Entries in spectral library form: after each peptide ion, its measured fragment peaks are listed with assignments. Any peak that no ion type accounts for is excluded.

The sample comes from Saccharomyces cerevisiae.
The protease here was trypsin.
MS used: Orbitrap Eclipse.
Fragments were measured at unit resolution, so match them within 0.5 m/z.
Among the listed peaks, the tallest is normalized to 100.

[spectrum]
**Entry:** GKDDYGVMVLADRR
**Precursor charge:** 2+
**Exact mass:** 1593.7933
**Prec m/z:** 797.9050
m/z & rel. int. & Annotation \\
313.2 & 7 & y2-H2O \\
331.2 & 27 & y2 \\
416.1 & 3 & b4 \\
581.2 & 10 & y10-H2O²⁺ \\
590.2 & 100 & y10²⁺ \\
647.8 & 65 & y11²⁺ \\
705.3 & 17 & y12²⁺ \\
788.8 & 26 & parent-H2O²⁺ \\
842.5 & 3 & y7-H2O \\
849.3 & 7 & b8-NH3 \\
866.3 & 4 & b8 \\
965.3 & 5 & b9 \\
998.5 & 3 & y9-H2O \\
999.6 & 7 & y9-NH3 \\
1016.5 & 3 & y9 \\
1078.5 & 4 & b10 \\
1079.6 & 3 & b10 M+1 \\
1149.4 & 3 & b11 \\
1150.6 & 3 & b11 M+1 \\
1246.5 & 2 & b12-H2O \\
1264.5 & 53 & b12 \\
1265.5 & 32 & b12 M+1 \\
1420.6 & 5 & b13 \\
Posterior probability: 99%